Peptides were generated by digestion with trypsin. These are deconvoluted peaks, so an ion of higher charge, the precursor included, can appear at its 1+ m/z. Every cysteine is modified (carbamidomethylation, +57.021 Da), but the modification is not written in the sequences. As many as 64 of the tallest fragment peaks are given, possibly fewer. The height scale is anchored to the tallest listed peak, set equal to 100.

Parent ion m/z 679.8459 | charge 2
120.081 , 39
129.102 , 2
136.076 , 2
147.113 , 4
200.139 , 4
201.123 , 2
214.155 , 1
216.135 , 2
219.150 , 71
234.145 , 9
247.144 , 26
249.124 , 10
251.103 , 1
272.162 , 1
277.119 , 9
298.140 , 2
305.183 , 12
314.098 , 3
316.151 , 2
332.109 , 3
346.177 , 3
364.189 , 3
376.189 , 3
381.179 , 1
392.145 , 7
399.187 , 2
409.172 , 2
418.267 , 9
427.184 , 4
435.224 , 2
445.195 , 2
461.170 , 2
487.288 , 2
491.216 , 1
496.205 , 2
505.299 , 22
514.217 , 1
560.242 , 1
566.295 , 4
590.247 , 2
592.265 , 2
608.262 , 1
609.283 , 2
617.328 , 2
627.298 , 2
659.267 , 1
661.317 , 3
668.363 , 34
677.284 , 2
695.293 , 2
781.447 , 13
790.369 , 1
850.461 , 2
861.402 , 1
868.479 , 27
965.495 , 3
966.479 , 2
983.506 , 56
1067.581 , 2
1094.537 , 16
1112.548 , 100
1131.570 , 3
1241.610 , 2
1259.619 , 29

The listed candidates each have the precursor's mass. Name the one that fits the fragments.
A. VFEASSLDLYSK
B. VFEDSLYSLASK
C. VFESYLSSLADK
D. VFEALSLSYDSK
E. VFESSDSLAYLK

B (VFEDSLYSLASK). Number of matched b and y ions: 7 for A, 14 for B, 6 for C, 7 for D and 6 for E.

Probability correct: 0.99
Fragment assignments:
| m/z | ion |
|---|---|
| 120.08 | imm(F) |
| 129.10 | y1-H2O |
| 136.08 | imm(Y) |
| 147.11 | y1 |
| 201.12 | internal SL |
| 216.14 | y2-H2O |
| 219.15 | a2 |
| 234.15 | y2 |
| 247.14 | b2 |
| 249.12 | internal FE-CO |
| 251.10 | internal YS |
| 272.16 | internal SLA |
| 277.12 | internal FE |
| 298.14 | internal DSL-H2O |
| 305.18 | y3 |
| 314.10 | internal EDS-H2O |
| 316.15 | internal DSL |
| 332.11 | internal EDS |
| 346.18 | internal SLY-H2O |
| 364.19 | internal SLY |
| 376.19 | b3 |
| 392.15 | internal FED |
| 418.27 | y4 |
| 435.22 | internal YSLA |
| 445.20 | internal EDSL |
| 487.29 | y5-H2O |
| 491.22 | b4 |
| 505.30 | y5 |
| 560.24 | b5-H2O |
| 668.36 | y6 |
| 781.45 | y7 |
| 850.46 | y8-H2O |
| 868.48 | y8 |
| 965.50 | y9-H2O |
| 966.48 | y9-NH3 |
| 983.51 | y9 |
| 1094.54 | y10-H2O |
| 1112.55 | y10 |
| 1241.61 | y11-H2O |
| 1259.62 | y11 |